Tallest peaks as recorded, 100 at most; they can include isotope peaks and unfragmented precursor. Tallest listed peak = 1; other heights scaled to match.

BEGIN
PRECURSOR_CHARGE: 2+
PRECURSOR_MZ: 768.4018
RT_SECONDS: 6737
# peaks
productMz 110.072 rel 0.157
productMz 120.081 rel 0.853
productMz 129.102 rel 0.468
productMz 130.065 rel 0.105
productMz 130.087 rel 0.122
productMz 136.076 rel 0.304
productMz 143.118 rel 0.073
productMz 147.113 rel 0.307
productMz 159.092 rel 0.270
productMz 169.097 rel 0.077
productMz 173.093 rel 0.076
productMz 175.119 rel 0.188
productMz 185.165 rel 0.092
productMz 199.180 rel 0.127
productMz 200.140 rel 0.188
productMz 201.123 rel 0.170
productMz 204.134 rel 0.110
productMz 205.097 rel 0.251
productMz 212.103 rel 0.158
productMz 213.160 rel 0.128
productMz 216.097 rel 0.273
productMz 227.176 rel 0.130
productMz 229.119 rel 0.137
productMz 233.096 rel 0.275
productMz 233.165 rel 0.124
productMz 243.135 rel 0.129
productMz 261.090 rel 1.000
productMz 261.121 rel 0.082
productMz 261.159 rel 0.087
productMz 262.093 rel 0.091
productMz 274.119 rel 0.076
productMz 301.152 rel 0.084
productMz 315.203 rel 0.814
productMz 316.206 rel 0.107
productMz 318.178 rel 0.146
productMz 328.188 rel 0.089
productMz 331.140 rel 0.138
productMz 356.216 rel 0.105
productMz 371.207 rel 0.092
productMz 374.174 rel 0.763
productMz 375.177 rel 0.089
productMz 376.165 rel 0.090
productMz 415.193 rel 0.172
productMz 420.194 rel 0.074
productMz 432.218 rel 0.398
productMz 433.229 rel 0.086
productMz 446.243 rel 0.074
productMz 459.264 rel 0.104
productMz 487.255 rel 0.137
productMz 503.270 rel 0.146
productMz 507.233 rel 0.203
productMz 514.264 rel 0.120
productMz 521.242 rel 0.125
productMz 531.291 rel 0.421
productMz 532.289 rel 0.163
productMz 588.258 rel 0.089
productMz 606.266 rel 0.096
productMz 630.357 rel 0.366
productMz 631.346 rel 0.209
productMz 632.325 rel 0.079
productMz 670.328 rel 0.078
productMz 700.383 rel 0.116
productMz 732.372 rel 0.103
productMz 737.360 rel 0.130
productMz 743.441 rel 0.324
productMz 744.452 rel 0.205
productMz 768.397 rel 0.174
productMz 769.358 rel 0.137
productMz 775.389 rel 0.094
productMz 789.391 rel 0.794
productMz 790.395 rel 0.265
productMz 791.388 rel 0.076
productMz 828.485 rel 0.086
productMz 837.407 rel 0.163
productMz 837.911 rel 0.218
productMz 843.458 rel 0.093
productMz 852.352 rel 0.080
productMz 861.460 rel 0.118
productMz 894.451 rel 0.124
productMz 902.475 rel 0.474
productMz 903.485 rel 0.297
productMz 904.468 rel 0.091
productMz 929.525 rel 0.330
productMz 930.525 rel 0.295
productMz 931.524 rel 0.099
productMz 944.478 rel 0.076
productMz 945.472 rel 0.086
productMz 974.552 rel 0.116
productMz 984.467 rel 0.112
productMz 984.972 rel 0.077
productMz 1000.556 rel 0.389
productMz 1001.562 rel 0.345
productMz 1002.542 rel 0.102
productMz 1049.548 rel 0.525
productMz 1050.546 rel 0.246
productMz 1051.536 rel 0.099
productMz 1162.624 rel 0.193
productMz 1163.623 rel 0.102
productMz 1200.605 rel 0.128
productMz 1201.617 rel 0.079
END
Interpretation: MELLFLGTGAGMPAK
Confidence: 99%
Modified residues: none
Formula: C69H114N16O19S2
Monoisotopic mass: 1534.7888 Da
Precursor error: +0.2 ppm
Bond coverage: 9 of 14
Protein: Ribonuclease Z (rnz, A0ABM5LYM2)
Position in protein: 1-15
Taxon: Bacillus atrophaeus
Fragment matches:
ion	m/z
imm F	120.081
y1-H2O	129.102
y1-NH3	130.087
y1	147.113
y2-H2O	200.140
y2-NH3	201.123
internal-GTG	216.097
a2	233.096
b2	261.090
b2 isotope	262.093
y3	315.203
y3 isotope	316.206
internal-ELL	356.216
b3	374.174
b3 isotope	375.177
y4	446.243
a4	459.264
b4	487.255
y8	732.372
precursor 2+	768.397
y9	789.391
y9 isotope	790.395
y10	902.475
y10 isotope	903.485
y11	1049.548
y11 isotope	1050.546
y12	1162.624
y12 isotope	1163.623
Further peaks fit a co-eluting peptide: FGSGWAWLVVNNGK (2+, m/z 767.89): y2 204.134, b2 205.097, y3 318.178, y4 432.218, y5 531.291, b6 606.266, y6 630.357, y7 743.441, y8 929.525, y9 1000.556

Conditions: Sample organism: Bacillus atrophaeus ATCC 9372. The sample: strain: ATCC 9372; material: spores; extract: SDS-PAGE single band, trypsin digest. Enzymatic digestion was performed using trypsin. The instrument in this experiment was Q Exactive HF.